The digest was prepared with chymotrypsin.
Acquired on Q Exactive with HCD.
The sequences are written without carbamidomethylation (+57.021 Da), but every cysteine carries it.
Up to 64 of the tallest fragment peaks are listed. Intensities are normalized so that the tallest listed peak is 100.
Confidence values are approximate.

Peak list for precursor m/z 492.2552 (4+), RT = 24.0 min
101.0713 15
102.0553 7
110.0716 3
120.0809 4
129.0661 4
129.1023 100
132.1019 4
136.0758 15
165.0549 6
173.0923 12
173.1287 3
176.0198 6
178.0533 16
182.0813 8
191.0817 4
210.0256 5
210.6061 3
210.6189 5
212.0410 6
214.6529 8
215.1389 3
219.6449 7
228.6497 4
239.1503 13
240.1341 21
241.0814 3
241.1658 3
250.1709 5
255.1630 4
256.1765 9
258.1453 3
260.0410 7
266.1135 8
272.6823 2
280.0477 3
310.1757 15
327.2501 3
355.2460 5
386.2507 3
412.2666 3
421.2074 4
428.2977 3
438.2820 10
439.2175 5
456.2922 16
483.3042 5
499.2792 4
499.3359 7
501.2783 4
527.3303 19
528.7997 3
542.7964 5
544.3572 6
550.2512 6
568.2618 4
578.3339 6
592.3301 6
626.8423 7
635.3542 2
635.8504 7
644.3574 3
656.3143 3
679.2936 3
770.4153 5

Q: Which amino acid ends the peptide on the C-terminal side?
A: Tyrosine, written Y.

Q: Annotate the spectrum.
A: 182.0813 [y1 +Y], 310.1757 [y2 +K], 439.2175 [y3 +E], 568.2618 [y4 +E], 656.3143 [y11++], 256.1765 [b2 +VR], 355.2460 [b3 +V], 456.2922 [b4 +T], 228.6497 [b4++], 527.3303 [b5 +A], 770.4153 [b7 +QD], 499.2792 [b9++ +AR], 542.7964 [b10++ +S], 592.3301 [b11++ +V], 635.8504 [b12++ +S], 421.2074 [y3-H2O], 550.2512 [y4-H2O], 679.2936 [y5-NH3], 239.1503 [b2-NH3], 120.0809 [b2-NH3++], 438.2820 [b4-H2O], 219.6449 [b4-H2O++], 255.1630 [b5-H2O++], 626.8423 [b12-H2O++], 327.2501 [a3], 428.2977 [a4], 499.3359 [a5], 101.0713 [imm. Q], 102.0553 [imm. E], 136.0758 [imm. Y]

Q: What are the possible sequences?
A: VRVTAQDARSVSQEEKY - 0.99